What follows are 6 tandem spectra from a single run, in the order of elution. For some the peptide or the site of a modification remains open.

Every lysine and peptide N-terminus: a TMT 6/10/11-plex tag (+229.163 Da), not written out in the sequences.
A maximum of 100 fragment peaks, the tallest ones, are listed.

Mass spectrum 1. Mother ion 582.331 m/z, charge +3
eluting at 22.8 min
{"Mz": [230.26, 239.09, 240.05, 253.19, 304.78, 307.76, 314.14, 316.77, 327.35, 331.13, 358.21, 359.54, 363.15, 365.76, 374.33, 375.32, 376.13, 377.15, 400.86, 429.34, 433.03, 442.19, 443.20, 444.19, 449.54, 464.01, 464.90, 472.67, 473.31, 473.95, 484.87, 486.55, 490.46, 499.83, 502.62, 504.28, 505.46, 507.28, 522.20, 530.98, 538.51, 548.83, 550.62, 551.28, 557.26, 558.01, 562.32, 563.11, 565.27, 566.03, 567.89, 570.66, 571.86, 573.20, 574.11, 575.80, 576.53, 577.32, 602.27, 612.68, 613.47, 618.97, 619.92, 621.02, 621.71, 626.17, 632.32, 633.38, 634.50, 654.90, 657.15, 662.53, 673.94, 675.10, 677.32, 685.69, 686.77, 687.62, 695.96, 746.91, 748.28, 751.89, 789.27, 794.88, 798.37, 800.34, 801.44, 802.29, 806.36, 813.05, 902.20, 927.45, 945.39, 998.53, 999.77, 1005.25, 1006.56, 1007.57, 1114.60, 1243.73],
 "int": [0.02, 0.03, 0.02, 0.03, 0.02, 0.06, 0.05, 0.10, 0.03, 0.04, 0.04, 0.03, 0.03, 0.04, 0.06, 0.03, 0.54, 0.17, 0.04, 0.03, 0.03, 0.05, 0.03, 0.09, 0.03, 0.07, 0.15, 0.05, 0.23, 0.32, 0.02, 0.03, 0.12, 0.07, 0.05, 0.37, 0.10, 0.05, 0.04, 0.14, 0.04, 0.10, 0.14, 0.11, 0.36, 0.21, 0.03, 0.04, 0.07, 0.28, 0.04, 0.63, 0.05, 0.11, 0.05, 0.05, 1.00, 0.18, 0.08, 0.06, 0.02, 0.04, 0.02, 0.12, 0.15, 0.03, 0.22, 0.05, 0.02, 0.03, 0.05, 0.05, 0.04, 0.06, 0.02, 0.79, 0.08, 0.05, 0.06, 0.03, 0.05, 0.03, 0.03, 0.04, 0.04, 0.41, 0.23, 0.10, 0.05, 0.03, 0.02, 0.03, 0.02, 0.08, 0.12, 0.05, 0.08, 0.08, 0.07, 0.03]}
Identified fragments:
- 376.13: y1
- 504.28: y2
- 632.32: y3
- 316.77: y3(2+)
- 945.39: y6
- 473.31: y6(2+)
- 530.98: y7(2+)
- 331.13: b1
- 444.19: b2
- 800.34: b5
- 998.53: b7
- 621.71: b9(2+)
- 685.69: b10(2+)
- 358.21: y1-18
- 557.26: b3 or b8(2+)
- 576.53: precursor-18(3+)
- 377.15: y1+i
- 505.46: y2+i
- 633.38: y3+i
- 801.44: b5+i
Likeliest peptide: TIIQN(deam)PTDQQK
Reliability: medium, 75%
Runners-up: TIIQ(deam)NPTDQQK (very low, 15%)

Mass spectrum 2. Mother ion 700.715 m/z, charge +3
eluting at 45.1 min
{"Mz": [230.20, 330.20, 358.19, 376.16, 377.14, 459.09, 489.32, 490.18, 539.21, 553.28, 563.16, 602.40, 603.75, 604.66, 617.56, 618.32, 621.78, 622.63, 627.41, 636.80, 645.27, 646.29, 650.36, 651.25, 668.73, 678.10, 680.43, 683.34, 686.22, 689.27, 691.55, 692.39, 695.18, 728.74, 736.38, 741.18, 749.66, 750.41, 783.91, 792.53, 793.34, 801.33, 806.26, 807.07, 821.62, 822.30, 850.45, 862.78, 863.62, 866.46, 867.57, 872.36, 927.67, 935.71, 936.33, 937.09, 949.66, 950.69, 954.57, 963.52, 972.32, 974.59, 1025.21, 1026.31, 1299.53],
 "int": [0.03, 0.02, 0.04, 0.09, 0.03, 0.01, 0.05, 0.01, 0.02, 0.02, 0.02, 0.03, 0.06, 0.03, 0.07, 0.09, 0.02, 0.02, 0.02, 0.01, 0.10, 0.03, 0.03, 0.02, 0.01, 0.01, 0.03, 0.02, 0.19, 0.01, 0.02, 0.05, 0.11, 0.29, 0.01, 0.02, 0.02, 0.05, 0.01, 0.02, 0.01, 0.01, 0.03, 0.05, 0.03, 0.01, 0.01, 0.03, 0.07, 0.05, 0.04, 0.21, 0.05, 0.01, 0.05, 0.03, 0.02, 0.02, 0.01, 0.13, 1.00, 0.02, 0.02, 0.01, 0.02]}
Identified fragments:
- 376.16: y1
- 489.32: y2
- 602.40: y3
- 866.46: y5
- 650.36: y9(2+)
- 728.74: y11(2+)
- 821.62: y13(2+)
- 872.36: y14(2+)
- 645.27: b4
- 806.26: b13(2+)
- 377.14: y1+i
- 490.18: y2+i
- 646.29: b4+i
Likeliest peptide: QTGEGVGPQEYTLLK plus a sodium ion in place of a proton (+21.982 Da), site not determined
Reliability: fairly high, 90%
Runners-up: none

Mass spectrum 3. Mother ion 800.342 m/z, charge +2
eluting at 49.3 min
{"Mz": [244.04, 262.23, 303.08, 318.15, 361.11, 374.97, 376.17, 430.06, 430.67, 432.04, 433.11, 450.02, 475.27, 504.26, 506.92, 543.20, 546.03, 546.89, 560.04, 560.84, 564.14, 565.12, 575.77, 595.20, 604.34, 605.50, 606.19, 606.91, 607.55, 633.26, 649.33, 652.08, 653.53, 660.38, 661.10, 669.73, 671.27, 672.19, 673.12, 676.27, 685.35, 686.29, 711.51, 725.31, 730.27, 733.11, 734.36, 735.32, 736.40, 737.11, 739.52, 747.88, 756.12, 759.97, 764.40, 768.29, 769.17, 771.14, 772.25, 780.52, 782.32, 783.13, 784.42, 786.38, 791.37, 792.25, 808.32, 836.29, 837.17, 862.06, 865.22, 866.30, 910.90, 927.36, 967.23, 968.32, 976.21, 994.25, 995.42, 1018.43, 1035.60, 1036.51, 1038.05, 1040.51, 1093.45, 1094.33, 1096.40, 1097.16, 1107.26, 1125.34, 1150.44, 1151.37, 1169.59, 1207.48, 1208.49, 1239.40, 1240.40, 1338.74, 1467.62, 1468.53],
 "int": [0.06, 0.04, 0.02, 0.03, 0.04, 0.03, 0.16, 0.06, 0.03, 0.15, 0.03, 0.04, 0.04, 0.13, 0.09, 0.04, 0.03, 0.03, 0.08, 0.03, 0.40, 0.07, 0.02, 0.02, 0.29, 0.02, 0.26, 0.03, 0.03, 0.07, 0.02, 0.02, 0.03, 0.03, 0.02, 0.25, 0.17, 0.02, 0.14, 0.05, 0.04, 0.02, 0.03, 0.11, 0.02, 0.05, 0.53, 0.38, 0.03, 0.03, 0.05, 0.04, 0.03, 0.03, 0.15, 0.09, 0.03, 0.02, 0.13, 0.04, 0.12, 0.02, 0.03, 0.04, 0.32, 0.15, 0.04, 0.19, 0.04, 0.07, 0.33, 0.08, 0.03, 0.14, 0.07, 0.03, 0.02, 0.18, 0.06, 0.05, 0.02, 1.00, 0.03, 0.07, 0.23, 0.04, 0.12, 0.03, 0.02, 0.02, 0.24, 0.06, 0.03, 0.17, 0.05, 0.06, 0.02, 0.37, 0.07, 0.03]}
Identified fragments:
- 450.02: y4
- 506.92: y5
- 564.14: y6
- 808.32: y8
- 865.22: y9
- 994.25: y10
- 1125.34: y11
- 1239.40: y13
- 361.11: b1
- 475.27: b3
- 606.19: b4
- 792.25: b6
- 1036.51: b8
- 1093.45: b9
- 1150.44: b10
- 1207.48: b11
- 1467.62: b13
- 244.04: y2-18
- 374.97: y3-18
- 432.04: y4-18
- 546.03: y6-18
- 1107.26: y11-18
- 1018.43: b8-18
- 764.40: a6
- 791.37: precursor-18(2+)
- 565.12: y6+i
- 866.30: y9+i
- 995.42: y10+i
- 1094.33: b9+i
- 1151.37: b10+i
- 1208.49: b11+i
- 1240.40: y13+i
- 1468.53: b13+i
Likeliest peptide: MGGMEGPFGGGMEN
Reliability: high, 99%
Runners-up: none

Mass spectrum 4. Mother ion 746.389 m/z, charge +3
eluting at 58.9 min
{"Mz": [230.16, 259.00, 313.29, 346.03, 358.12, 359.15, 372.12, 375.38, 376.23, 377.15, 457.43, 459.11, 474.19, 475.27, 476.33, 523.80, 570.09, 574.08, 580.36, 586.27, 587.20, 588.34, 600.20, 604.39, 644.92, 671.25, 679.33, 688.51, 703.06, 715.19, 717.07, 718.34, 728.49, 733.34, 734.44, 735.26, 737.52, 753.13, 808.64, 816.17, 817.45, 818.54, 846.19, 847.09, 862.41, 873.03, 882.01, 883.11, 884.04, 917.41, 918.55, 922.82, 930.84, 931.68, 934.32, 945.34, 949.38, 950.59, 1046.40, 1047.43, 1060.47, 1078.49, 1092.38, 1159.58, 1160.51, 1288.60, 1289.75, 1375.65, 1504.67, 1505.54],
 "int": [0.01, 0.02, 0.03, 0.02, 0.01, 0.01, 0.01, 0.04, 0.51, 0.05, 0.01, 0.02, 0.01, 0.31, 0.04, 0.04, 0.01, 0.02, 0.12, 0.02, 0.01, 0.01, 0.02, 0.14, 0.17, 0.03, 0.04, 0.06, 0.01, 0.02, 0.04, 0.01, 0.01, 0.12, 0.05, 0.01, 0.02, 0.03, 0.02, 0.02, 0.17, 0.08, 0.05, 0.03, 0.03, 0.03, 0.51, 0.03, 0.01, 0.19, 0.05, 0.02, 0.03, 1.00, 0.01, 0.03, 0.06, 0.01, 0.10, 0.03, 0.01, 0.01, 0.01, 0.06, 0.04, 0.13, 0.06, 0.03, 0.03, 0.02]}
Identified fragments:
- 376.23: y1
- 475.27: y2
- 604.39: y3
- 733.34: y4
- 862.41: y5
- 949.38: y6
- 671.25: b5
- 917.41: b7
- 1046.40: b8
- 523.80: b8(2+)
- 1159.58: b9
- 580.36: b9(2+)
- 1288.60: b10
- 644.92: b10(2+)
- 1375.65: b11
- 688.51: b11(2+)
- 1504.67: b12
- 817.45: b13(2+)
- 882.01: b14(2+)
- 931.68: b15(2+)
- 586.27: y3-18
- 679.33: b11-18(2+)
- 873.03: b14-18(2+)
- 377.15: y1+i
- 476.33: y2+i
- 734.44: y4+i
- 918.55: b7+i
- 1047.43: b8+i
- 1160.51: b9+i
- 1289.75: b10+i
- 1505.54: b12+i
Likeliest peptide: PSGEAFVELESEEEVK
Reliability: high, 99%
Runners-up: none

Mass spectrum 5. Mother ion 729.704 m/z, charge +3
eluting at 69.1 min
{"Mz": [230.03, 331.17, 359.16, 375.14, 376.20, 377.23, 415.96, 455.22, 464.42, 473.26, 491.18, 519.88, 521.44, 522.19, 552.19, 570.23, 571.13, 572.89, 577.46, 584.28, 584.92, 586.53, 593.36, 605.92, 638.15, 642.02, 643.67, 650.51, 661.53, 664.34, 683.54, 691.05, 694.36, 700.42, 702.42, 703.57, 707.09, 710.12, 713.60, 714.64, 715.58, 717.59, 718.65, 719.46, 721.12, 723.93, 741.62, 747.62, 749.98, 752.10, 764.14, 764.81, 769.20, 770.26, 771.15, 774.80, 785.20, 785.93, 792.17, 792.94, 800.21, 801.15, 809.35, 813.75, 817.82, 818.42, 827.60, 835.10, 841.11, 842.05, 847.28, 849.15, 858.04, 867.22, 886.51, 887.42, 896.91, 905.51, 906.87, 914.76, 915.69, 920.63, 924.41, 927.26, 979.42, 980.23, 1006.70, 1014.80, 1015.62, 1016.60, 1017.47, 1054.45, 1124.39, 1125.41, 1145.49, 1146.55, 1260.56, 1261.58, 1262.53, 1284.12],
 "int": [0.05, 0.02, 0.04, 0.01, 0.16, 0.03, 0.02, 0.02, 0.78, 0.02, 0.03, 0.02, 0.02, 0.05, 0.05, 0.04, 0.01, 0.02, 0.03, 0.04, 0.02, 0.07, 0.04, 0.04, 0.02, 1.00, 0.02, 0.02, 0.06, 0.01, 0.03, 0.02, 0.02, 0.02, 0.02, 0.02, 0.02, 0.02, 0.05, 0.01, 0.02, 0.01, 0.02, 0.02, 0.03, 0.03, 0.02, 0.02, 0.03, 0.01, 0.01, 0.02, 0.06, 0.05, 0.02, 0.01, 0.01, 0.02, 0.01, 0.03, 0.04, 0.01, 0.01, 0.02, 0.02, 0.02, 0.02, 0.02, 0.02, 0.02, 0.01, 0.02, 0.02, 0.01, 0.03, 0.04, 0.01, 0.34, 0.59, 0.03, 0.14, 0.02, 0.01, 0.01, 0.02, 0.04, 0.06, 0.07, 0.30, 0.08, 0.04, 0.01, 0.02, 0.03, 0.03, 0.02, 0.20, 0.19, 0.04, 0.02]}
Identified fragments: no ion series assigned
Likeliest peptide: unknown

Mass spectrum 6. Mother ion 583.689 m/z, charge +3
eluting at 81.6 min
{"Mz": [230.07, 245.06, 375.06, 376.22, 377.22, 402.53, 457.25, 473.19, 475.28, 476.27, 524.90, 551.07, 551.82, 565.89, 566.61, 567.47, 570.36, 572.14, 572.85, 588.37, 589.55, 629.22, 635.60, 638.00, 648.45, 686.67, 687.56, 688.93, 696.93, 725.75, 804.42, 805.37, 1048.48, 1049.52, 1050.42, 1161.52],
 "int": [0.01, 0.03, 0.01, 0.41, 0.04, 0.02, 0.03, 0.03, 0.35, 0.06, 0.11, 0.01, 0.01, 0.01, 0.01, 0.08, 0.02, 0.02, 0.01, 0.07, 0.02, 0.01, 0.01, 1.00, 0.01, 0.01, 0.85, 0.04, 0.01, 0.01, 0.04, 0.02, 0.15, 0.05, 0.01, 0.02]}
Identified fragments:
- 376.22: y1
- 475.28: y2
- 588.37: y3
- 473.19: y6(2+)
- 804.42: b6
- 1048.48: b8
- 524.90: b8(2+)
- 638.00: b10(2+)
- 687.56: b11(2+)
- 457.25: y2-18
- 572.14: b9-18(2+)
- 377.22: y1+i
- 476.27: y2+i
- 589.55: y3+i
- 805.37: b6+i
- 1049.52: b8+i
Likeliest peptide: GFTLGVEDILVK
Reliability: high, 99%
Runners-up: none

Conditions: The sample was prepared from Homo sapiens. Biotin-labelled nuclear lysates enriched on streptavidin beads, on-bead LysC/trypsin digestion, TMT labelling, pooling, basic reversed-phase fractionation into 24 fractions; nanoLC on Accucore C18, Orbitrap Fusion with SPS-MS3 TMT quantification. Digested with trypsin. Fragmentation was carried out by CID, with LTQ Orbitrap as the instrument. Expect fragment mass errors of up to 0.5 m/z.